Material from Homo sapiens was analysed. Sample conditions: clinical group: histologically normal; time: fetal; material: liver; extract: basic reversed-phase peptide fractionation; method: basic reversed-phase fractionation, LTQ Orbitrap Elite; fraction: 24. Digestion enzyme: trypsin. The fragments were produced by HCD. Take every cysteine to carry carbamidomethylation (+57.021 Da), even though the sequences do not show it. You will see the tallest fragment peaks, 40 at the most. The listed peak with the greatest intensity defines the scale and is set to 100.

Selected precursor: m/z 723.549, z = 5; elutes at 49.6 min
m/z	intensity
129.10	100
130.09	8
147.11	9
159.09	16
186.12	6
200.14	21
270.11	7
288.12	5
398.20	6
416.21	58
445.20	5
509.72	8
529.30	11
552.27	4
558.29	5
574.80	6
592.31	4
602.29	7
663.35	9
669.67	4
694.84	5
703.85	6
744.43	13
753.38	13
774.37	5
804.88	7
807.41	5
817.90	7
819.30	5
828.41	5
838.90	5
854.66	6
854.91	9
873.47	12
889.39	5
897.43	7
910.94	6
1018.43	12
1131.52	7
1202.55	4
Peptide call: AKKDDTDDEIAKYDGKWEVEEM(+15.99)KESKLPGDK
How sure: confident, 99%
Modifications: oxidation on M22
Calculated monoisotopic mass: 3612.7141 Da
Backbone bonds with an ion: 18 of 30
Protein: Calnexin (CANX, P27824)
Protein positions: 88-118
Neutral mass: 3612.709 Da
Order not shown by the fragments: A1-K2, K3-D5, T6-D7, K12-D14, G15-K16, M22-K23, S25-K26, P28-D30
Explained peaks: 129.10: y1-H2O | 416.21: y4 | 200.14: b2 | 159.09: imm. W | 753.38: y13(2+) | 744.43: y7 | 873.47: y8 | 1018.43: b9 | 529.30: y5 | 147.11: y1 | 509.72: b9(2+) | 130.09: y1-NH3 | 817.90: y14(2+) | 804.88: b14(2+) | 897.43: b16(2+) | 1131.52: b10 | 270.11: internal-PGD | 703.85: y12(2+) | 574.80: y10(2+) | 398.20: y4-H2O | 186.12: internal-GK | 910.94: y15(2+) | 445.20: b8(2+) | 558.29: b5 | 828.41: y21(3+) | 774.37: b7 | 889.39: b8 | 694.84: y12-H2O(2+) | 1202.55: b11